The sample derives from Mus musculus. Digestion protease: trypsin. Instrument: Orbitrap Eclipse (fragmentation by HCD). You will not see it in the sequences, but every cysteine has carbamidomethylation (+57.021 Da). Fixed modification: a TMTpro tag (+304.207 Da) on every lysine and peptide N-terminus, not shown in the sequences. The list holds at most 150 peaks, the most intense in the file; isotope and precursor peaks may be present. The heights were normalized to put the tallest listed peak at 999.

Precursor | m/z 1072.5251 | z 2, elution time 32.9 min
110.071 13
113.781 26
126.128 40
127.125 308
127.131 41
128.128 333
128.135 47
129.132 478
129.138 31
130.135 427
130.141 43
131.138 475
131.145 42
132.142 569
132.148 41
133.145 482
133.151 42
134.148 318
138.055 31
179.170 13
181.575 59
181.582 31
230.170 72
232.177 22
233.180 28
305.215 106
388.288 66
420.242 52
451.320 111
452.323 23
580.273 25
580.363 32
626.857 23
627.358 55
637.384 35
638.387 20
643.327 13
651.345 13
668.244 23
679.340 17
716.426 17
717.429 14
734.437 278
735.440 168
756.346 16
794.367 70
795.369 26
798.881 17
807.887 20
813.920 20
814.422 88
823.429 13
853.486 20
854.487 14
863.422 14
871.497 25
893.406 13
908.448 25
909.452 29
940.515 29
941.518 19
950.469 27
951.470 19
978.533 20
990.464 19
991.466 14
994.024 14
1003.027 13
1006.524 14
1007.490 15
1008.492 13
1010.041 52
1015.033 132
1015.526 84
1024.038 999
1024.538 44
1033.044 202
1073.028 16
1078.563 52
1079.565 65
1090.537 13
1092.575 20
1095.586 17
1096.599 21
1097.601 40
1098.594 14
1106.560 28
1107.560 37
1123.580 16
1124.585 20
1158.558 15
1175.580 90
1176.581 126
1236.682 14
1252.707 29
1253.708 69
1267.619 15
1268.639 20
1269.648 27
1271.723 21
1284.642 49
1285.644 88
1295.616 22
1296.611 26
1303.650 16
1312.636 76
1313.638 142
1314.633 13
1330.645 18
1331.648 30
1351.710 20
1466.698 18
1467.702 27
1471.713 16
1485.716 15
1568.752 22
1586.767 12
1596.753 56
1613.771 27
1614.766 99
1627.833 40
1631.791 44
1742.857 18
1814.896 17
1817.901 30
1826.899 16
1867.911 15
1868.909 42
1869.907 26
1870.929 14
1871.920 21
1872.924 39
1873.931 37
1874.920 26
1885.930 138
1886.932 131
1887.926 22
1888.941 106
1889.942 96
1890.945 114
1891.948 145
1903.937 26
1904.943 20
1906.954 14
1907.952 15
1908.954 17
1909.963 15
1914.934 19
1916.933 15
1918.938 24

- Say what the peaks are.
  H immonium (110.071); reporter (126.128); reporter (127.125); reporter (127.131); reporter (128.128); reporter (128.135); reporter (129.132); reporter (129.138); reporter (130.135); reporter (130.141); reporter (131.138); reporter (131.145); reporter (132.142); reporter (132.148); reporter (133.145); reporter (133.151); reporter (134.148); tag ion (305.215); b1+ (420.242); y1+ (451.320); y1+ isotope (452.323); b2+ (580.273); y2+ (580.363); y9-H3PO4++ (626.857); y3+ (637.384); y3+ isotope (638.387); a3+ (651.345); b3+ (679.340); y4-H2O+ (716.426); y4-H2O+ isotope (717.429); y4+ (734.437); y4+ isotope (735.440); b4+ (794.367); b4+ isotope (795.369); y12-H3PO4++ (813.920); y5-H2O+ (853.486); y5-H2O+ isotope (854.487); y5+ (871.497); y6-H3PO4+ (940.515); y6-H3PO4+ isotope (941.518); b5+ (950.469); b5+ isotope (951.470); b6-NH3+ (990.464); b6-NH3+ isotope (991.466); b6+ (1007.490); b6+ isotope (1008.492); a7+ (1078.563); a7+ isotope (1079.565); y8-H3PO4+ (1096.599); b7+ (1106.560); b7+ isotope (1107.560); b8-H3PO4+ (1175.580); y8-H2O+ (1176.581); y9-H3PO4+ (1252.707); b9-H3PO4+ (1312.636)

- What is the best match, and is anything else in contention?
  DCVDRGVS(+79.97)HPGEK [99%]

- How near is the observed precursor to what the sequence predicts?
  Calculated m/z 1072.5262 implies an error of -1.0 ppm.